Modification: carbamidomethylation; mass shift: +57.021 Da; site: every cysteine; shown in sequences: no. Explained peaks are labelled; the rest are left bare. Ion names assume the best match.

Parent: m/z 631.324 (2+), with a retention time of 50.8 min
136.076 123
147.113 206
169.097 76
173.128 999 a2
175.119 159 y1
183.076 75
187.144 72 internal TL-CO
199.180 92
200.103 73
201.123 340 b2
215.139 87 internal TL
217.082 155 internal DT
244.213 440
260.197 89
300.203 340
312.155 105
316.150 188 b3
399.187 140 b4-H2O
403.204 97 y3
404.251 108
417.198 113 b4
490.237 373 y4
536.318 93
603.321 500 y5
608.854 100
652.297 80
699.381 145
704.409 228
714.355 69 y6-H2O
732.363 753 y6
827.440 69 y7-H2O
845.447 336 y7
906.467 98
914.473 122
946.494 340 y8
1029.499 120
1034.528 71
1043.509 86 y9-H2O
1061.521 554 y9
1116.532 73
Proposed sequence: SLDTLELSNNR (prob. 99%)
Modified residues: none | Formula: C51H88N16O21 | Share of listed intensity explained: 66% | Bonds covered: 8 of 10 | Species: Entamoeba histolytica | Neutral mass: 1260.633 Da
Probably co-isolated: M[+15.9949]SDSQYFLTR, charge 2, m/z 632.29; its peaks: y4 536.32, y5 699.38, y7 914.47, y8 1029.50, y9 1116.53

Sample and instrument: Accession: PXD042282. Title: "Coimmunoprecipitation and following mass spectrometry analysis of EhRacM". Sample origin: Entamoeba histolytica HM-1:IMSS. Experimental condition: strain: HM-1:IMSS; material: trophozoites; genotype: HA-EhRacM overexpression; treatment: DSP crosslinking; medium: BIS medium; extract: anti-HA co-immunoprecipitation eluate. The digest was prepared with trypsin. The peptides were measured on Orbitrap Fusion Lumos.